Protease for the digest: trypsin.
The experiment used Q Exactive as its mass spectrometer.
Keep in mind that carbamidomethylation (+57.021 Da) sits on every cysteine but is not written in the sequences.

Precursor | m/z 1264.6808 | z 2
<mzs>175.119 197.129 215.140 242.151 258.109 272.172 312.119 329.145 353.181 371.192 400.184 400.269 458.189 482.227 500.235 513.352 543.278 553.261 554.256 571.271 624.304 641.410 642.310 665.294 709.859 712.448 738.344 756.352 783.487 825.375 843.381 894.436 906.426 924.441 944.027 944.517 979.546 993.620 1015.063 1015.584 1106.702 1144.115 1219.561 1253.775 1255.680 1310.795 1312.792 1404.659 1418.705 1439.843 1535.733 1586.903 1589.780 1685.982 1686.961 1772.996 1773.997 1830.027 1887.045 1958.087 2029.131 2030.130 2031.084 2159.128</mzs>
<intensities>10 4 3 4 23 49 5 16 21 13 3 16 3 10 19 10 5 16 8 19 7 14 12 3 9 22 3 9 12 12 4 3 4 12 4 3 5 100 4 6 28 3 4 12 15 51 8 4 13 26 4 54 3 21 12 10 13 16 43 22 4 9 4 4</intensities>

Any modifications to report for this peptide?
None to report.

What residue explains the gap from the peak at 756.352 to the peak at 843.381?
The spacing of 87.029 matches serine (S), whose residue mass is 87.032.

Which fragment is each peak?
175.119 → y1 +R
272.172 → y2 +P
400.269 → y3 +K
513.352 → y4 +L
641.410 → y5 +Q
712.448 → y6 +A
783.487 → y7 +A
993.620 → y9 +PL
1106.702 → y10 +L
1253.775 → y11 +F
1310.795 → y12 +G
1439.843 → y13 +E
1586.903 → y14 +F
1685.982 → y15 +V
1772.996 → y16 +S
1830.027 → y17 +G
1887.045 → y18 +G
944.027 → y18++
1958.087 → y19 +A
979.546 → y19++
2029.131 → y20 +A
1015.063 → y20++
371.192 → b3 +EIQ
500.235 → b4 +E
571.271 → b5 +A
642.310 → b6 +A
756.352 → b8 +GG
843.381 → b9 +S
1535.733 → b15
353.181 → b3-H2O
482.227 → b4-H2O
553.261 → b5-H2O
624.304 → b6-H2O
738.344 → b8-H2O
825.375 → b9-H2O
924.441 → b10-H2O
215.140 → a2
543.278 → a5
1255.680 → parent-H2O++
242.151 → int IQ
258.109 → int QE
329.145 → int QEA
400.184 → int QEAA
1773.997 → y16 iso1
2030.130 → y20 iso1

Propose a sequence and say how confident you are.
EIQEAAGGSVFEGFLPLAAQLKPR (confident, 99%)

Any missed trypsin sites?
There are none.

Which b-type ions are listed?
b3, b4, b5, b6, b8, b9 and b15.